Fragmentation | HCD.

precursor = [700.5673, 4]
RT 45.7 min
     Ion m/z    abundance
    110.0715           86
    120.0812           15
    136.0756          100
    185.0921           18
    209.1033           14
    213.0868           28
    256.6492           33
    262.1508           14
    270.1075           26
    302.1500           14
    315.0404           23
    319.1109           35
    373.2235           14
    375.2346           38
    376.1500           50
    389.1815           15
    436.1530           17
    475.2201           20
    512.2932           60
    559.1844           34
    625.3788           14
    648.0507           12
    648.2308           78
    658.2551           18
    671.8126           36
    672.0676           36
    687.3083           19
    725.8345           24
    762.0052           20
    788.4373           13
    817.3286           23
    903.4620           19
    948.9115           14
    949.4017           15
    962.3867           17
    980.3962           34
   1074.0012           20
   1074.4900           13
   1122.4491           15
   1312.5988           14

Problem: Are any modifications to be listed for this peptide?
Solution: None.

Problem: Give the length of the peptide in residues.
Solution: Peptide length = 24 residues.

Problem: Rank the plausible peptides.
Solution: DPGFVHSDGTISHHDMYDYLHLSR
Confidence: 99%

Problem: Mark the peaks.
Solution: 110.0715 immonium H, 120.0812 immonium F, 136.0756 immonium Y, 185.0921 a2, 213.0868 b2, 256.6492 y4++, 262.1508 y2, 270.1075 b3, 302.1500 internal PGF, 375.2346 y3, 512.2932 y4, 625.3788 y5, 671.8126 y23++++, 672.0676 y23++++ isotope, 687.3083 y17+++, 762.0052 y19+++, 788.4373 y6, 903.4620 y7, 948.9115 b17++, 1074.0012 y18++, 1312.5988 y10